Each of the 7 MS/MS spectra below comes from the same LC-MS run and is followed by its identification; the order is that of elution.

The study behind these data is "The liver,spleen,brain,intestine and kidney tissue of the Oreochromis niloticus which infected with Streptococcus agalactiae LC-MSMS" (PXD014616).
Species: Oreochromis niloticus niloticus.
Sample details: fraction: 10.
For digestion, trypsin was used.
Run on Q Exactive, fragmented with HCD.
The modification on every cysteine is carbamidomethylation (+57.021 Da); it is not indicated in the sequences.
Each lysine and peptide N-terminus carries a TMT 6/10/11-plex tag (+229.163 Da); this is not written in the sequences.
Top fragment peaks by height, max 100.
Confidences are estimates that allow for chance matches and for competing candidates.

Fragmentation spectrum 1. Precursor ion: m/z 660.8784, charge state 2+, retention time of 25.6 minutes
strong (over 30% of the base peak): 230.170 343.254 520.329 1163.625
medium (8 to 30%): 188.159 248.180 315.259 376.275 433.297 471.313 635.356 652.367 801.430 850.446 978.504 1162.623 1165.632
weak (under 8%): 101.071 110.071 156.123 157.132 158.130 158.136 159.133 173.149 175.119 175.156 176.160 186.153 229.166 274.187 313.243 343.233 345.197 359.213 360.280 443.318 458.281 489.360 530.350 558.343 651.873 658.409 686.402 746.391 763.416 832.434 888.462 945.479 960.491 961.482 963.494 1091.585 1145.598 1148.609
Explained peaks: 376.28 y1; 433.30 y2; 520.33 y3; 635.36 y4; 763.42 y5; 850.45 y6; 978.50 y7; 343.25 b1; 471.31 b2; 558.34 b3; 686.40 b4; 801.43 b5; 888.46 b6; 945.48 b7; 746.39 y5-NH3; 832.43 y6-H2O; 960.49 y7-H2O; 961.48 y7-NH3; 315.26 a1; 443.32 a2; 530.35 a3; 658.41 a4; 651.87 precursor-H2O^2; 652.37 precursor-NH3^2; 101.07 immonium Q; 230.17 whole tag
Suggested sequence: LQSQDSGK (prob. 0.99)
Taxon: Oreochromis niloticus; Neutral mass: 1319.742 Da; Residues whose order the peaks leave open: none

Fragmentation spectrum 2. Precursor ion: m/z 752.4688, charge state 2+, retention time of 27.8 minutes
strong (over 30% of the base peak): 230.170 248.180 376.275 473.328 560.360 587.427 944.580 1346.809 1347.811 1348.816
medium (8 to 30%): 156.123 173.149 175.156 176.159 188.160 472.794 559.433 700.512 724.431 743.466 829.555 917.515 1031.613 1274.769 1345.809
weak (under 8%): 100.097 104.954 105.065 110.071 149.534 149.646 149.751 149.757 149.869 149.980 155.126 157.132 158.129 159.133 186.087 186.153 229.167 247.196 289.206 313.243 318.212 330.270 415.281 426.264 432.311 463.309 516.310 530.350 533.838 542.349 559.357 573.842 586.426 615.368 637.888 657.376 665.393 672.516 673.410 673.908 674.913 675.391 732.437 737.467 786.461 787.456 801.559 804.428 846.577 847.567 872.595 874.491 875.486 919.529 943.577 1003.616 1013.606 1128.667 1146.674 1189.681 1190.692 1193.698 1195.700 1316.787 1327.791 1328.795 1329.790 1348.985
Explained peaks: 376.28 y1; 473.33 y2; 560.36 y3; 675.39 y4; 804.43 y5; 917.52 y6; 587.43 b1; 700.51 b2; 829.56 b3; 944.58 b4; 472.79 b4^2; 1031.61 b5; 516.31 b5^2; 1128.67 b6; 542.35 y3-H2O; 657.38 y4-H2O; 1013.61 b5-H2O; 559.43 a1; 672.52 a2; 801.56 a3; 1003.62 a5; 743.47 precursor-H2O^2; 230.17 whole tag
Suggested sequence: KLEDSPK (prob. 0.99)
Neutral mass: 1502.923 Da; Residues whose order the peaks leave open: none

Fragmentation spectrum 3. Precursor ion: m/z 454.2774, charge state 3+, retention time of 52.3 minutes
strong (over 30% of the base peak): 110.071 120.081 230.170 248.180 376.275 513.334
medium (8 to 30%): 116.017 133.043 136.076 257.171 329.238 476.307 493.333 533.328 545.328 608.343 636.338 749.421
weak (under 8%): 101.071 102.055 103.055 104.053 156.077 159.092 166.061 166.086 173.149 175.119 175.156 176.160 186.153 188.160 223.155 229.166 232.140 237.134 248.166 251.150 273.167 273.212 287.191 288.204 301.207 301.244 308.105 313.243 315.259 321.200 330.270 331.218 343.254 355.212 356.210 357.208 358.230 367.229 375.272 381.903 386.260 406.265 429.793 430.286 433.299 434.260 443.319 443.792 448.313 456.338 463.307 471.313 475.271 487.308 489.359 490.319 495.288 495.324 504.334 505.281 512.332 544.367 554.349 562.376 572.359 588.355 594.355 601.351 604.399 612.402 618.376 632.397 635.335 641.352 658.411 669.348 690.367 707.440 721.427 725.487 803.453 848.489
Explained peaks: 376.28 y1; 513.33 y2; 257.17 y2^2; 612.40 y3; 725.49 y4; 329.24 b1; 476.31 b2; 636.34 b3; 749.42 b4; 848.49 b5; 495.32 y2-H2O; 301.24 a1; 448.31 a2; 608.34 a3; 721.43 a4; 237.13 int(VH); 308.11 int(FC); 110.07 immonium H; 120.08 immonium F; 133.04 immonium C(cam); 230.17 whole tag
Suggested sequence: VFCLVHK (prob. 0.99)
Taxon: Oreochromis niloticus; Neutral mass: 1359.810 Da; Residues whose order the peaks leave open: none

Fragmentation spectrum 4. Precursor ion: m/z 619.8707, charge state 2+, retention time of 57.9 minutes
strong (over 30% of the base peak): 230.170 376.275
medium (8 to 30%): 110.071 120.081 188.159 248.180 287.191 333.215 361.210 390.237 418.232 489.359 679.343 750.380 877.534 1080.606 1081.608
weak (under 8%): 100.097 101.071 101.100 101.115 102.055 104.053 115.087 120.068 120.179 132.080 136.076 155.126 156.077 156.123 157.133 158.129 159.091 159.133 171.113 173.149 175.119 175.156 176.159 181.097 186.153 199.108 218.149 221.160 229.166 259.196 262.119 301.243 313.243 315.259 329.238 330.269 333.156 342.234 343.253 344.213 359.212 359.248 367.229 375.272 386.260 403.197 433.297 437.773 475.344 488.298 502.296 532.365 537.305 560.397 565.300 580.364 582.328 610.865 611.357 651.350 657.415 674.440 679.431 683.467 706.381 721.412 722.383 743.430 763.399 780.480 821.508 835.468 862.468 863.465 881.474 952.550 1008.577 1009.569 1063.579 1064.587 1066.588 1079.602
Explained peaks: 376.28 y1; 489.36 y2; 560.40 y3; 674.44 y4; 821.51 y5; 952.55 y6; 287.19 b1; 418.23 b2; 565.30 b3; 679.34 b4; 750.38 b5; 863.47 b6; 359.25 y1-NH3; 657.42 y4-NH3; 259.20 a1; 390.24 a2; 537.31 a3; 651.35 a4; 722.38 a5; 835.47 a6; 610.87 precursor-H2O^2; 611.36 precursor-NH3^2; 333.16 int(FNA); 104.05 immonium M; 120.08 immonium F; 230.17 whole tag
Suggested sequence: GMFNALK (prob. 0.99)
Taxon: Oreochromis niloticus; Neutral mass: 1237.727 Da; Residues whose order the peaks leave open: none

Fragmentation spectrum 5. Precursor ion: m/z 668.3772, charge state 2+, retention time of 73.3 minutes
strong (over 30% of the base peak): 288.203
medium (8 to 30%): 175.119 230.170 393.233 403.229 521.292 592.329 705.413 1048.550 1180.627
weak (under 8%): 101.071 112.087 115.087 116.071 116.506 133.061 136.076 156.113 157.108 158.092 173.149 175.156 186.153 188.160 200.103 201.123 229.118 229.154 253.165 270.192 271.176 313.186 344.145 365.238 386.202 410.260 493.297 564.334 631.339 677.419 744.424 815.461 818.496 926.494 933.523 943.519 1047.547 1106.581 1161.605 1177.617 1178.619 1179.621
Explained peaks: 175.12 y1; 288.20 y2; 403.23 y3; 631.34 y5; 744.42 y6; 815.46 y7; 943.52 y8; 393.23 b1; 521.29 b2; 592.33 b3; 705.41 b4; 818.50 b5; 933.52 b6; 1048.55 b7; 157.11 y1-H2O; 158.09 y1-NH3; 270.19 y2-H2O; 271.18 y2-NH3; 386.20 y3-NH3; 926.49 y8-NH3; 365.24 a1; 493.30 a2; 564.33 a3; 677.42 a4; 200.10 int(QA); 201.12 int(LD-CO); 229.12 int(LD); 313.19 int(QAI); 344.15 int(LDD); 101.07 immonium Q; 112.09 immonium R-NH3; 136.08 immonium Y; 230.17 whole tag
Suggested sequence: YQAILDDLR (prob. 0.99)
Taxon: Oreochromis niloticus; Neutral mass: 1334.740 Da; Residues whose order the peaks leave open: none

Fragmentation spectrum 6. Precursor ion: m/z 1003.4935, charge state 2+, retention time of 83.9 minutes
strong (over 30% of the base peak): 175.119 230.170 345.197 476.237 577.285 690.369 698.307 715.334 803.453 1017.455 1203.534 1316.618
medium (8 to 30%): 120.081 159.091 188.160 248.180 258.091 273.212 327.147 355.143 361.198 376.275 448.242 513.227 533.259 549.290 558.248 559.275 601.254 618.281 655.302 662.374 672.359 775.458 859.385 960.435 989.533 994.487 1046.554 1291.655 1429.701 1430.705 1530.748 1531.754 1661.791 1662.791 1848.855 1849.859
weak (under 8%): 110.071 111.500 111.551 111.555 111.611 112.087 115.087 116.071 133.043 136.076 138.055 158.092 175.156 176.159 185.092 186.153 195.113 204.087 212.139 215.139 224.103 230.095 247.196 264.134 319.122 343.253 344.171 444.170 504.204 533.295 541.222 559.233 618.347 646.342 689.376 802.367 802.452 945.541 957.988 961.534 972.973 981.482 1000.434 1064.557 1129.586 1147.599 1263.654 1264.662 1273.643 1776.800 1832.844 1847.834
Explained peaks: 175.12 y1; 361.20 y2; 618.28 y4; 715.33 y5; 802.37 y6; 859.39 y7; 960.44 y8; 1017.46 y9; 1203.53 y10; 1316.62 y11; 1429.70 y12; 1530.75 y13; 1661.79 y14; 345.20 b1; 476.24 b2; 577.29 b3; 690.37 b4; 803.45 b5; 989.53 b6; 1046.55 b7; 1147.60 b8; 1291.66 b10; 158.09 y1-NH3; 344.17 y2-NH3; 504.20 y3-NH3; 601.25 y4-NH3; 698.31 y5-NH3; 1000.43 y9-NH3; 559.28 b3-H2O; 672.36 b4-H2O; 1129.59 b8-H2O; 1273.64 b10-H2O; 448.24 a2; 549.29 a3; 662.37 a4; 775.46 a5; 961.53 a6; 1263.65 a10; 994.49 precursor-H2O^2; 185.09 int(SP); 195.11 int(PP); 215.14 int(TL); 230.10 int(PC-CO); 258.09 int(PC); 355.14 int(PPC); 444.17 int(PCW); 541.22 int(PPCW); 112.09 immonium R-NH3; 133.04 immonium C(cam); 159.09 immonium W; 230.17 whole tag; 1264.66 a10+i; 1430.71 y12+i; 1531.75 y13+i; 1662.79 y14+i
Suggested sequence: DMTLLWGTGSPPCWR (prob. 0.99)
Neutral mass: 2004.972 Da; Residues whose order the peaks leave open: P12-C13

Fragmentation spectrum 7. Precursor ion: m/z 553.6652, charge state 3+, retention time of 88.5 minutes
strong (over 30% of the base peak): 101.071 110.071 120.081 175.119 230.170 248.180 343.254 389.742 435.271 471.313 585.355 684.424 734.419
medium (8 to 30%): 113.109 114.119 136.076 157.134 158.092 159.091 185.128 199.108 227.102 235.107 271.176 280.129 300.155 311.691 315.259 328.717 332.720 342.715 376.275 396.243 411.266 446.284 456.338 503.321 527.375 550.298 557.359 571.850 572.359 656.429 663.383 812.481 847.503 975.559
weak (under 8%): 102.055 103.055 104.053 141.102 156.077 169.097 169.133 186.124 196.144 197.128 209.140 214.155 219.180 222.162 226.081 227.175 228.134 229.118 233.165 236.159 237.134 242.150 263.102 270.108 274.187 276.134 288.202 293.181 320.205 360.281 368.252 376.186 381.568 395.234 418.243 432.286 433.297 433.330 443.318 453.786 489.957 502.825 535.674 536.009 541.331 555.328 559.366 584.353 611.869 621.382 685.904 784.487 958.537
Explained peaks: 175.12 y1; 288.20 y2; 435.27 y3; 550.30 y4; 663.38 y5; 734.42 y6; 847.50 y7; 975.56 y8; 343.25 b1; 471.31 b2; 585.36 b3; 684.42 b4; 812.48 b5; 158.09 y1-NH3; 271.18 y2-NH3; 418.24 y3-NH3; 958.54 y8-NH3; 315.26 a1; 443.32 a2; 557.36 a3; 656.43 a4; 784.49 a5; 157.13 int(IA-CO); 185.13 int(IA); 214.16 int(QI-CO); 228.13 int(VQ); 229.12 int(LD); 235.11 int(DF-CO); 242.15 int(QI); 263.10 int(DF); 300.16 int(ALD); 376.19 int(LDF); 101.07 immonium Q; 120.08 immonium F; 230.17 whole tag
Suggested sequence: LQNVQIALDFLR (prob. 0.99)
Taxon: Oreochromis niloticus; Neutral mass: 1657.974 Da; Residues whose order the peaks leave open: none